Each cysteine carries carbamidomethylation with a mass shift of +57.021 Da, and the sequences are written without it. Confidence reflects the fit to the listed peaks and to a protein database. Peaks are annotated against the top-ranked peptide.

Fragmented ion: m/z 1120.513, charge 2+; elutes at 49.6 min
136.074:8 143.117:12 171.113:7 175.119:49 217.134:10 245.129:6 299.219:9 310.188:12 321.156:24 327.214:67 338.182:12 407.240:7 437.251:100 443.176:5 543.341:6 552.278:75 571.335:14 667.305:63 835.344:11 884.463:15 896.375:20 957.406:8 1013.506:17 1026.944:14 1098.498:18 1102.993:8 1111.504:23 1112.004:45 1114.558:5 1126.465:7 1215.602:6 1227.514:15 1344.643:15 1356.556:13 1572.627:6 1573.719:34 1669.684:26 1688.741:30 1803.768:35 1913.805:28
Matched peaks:
175.119	y1 +R
338.182	y2 +Y
437.251	y3 +V
552.278	y4 +D
667.305	y5 +D
896.375	y7 +ND
1126.465	y9 +TE
1227.514	y10 +T
1356.556	y11 +E
1572.627	y13 +SE
1669.684	y14 +P
835.344	y14++
1913.805	y16 +PF
957.406	y16++
171.113	b2 +GI
327.214	b3 +R
571.335	b5 +PF
884.463	b8 +PSE
1013.506	b9 +E
1114.558	b10 +T
1215.602	b11 +T
1344.643	b12 +E
1573.719	b14 +ND
1688.741	b15 +D
1803.768	b16 +D
321.156	y2-NH3
1026.944	y17-NH3++
310.188	b3-NH3
407.240	b4-NH3
143.117	a2
299.219	a3
543.341	a5
1111.504	p-H2O++
1112.004	p-NH3++
217.134	internal PF-CO
245.129	internal PF
443.176	internal PSEE
136.074	Y immonium
Candidate peptides:
* GIRPFPSEETTENDDDVYR (prob. 99%)
Formula: C95H142N26O37
Backbone bonds with an ion: 14 of 18
Species: Homo sapiens
Observed mass: 2239.011 Da
Residues the ladder does not order: G1-I2, P4-F5, S7-E8, N13-D14

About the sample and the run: Source organism: Homo sapiens. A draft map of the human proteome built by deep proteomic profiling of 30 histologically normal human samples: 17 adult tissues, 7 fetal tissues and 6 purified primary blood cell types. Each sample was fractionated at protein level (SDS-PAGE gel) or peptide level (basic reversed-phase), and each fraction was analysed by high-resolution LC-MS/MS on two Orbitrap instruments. Conditions of this sample: clinical group: histologically normal; time: fetal; material: liver; extract: basic reversed-phase peptide fractionation; method: basic reversed-phase fractionation, LTQ Orbitrap Elite; fraction: 32. Digest: trypsin. How were the ions fragmented? By HCD.